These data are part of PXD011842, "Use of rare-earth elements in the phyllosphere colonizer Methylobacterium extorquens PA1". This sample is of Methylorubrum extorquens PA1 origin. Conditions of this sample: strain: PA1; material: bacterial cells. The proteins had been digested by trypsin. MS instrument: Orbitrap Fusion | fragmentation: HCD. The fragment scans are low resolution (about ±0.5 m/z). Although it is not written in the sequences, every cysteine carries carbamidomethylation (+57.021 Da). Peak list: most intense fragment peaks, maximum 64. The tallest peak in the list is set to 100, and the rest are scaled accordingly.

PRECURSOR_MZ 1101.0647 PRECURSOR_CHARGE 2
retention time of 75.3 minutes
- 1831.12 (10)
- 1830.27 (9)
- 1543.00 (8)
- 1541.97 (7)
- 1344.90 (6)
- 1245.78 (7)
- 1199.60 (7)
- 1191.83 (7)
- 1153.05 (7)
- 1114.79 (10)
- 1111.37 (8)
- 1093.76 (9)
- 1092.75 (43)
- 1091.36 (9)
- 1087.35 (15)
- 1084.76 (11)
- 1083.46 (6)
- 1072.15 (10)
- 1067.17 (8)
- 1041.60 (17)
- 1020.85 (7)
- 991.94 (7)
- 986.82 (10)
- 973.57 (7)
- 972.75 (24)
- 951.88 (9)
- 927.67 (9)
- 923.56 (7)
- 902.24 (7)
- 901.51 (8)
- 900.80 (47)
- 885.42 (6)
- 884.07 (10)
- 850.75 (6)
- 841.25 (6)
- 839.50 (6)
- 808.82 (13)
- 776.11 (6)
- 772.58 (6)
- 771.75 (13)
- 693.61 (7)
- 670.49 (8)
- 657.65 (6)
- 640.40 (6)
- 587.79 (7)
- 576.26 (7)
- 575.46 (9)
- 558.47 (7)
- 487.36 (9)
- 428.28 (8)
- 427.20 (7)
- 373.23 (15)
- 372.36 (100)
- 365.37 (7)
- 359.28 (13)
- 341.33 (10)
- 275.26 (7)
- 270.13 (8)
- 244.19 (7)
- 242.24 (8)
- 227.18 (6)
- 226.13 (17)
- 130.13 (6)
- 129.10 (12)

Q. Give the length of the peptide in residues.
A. The peptide is 19 residues long.

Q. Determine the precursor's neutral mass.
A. Computed: 2200.115 Da. Method: (m/z − 1.00728) × 2.

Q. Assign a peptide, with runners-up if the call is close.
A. SGLTWDEANLKEWLADPKK
Reliability: 99%

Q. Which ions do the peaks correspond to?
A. y2 = 275.26; y3 = 372.36; y4 = 487.36; y5 = 558.47; y8 = 986.82; y9 = 1114.79; y13 = 1541.97; y13²⁺ = 771.75; y16²⁺ = 972.75; b4 = 359.28; b10 = 1087.35; b12 = 1344.90; y1-H2O = 129.10; y7-H2O = 839.50; b4-H2O = 341.33; y3 M+1 = 373.23; y13 M+1 = 1543.00

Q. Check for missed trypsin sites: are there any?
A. The chain stayed uncut after K11 and K18, which makes 2.